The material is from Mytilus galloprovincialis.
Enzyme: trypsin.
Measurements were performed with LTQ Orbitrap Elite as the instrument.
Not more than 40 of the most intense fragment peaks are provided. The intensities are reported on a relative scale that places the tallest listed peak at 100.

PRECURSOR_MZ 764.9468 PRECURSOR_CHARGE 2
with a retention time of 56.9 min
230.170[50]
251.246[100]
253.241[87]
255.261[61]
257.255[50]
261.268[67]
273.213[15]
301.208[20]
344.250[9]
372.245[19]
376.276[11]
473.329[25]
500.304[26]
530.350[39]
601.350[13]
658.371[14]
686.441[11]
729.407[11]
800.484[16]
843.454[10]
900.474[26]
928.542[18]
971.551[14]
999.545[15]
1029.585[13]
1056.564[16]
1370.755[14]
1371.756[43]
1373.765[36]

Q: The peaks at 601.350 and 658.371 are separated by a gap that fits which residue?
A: The two peaks differ by 57.021; this matches glycine (G), residue mass 57.021.

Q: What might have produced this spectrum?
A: (+229.16)-AAQTGAGGGVGPK(+229.16)
How sure: 99%

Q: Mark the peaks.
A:
376.276 y1 +K(+229.16)
473.329 y2 +P
530.350 y3 +G
686.441 y5 +GV
800.484 y7 +GG
928.542 y9 +GA
1029.585 y10 +T
301.208 b1 +(+229.16)-A
372.245 b2 +A
500.304 b3 +Q
601.350 b4 +T
658.371 b5 +G
729.407 b6 +A
843.454 b8 +GG
900.474 b9 +G
999.545 b10 +V
1056.564 b11 +G
273.213 a1
344.250 a2
971.551 a10
230.170 intact tag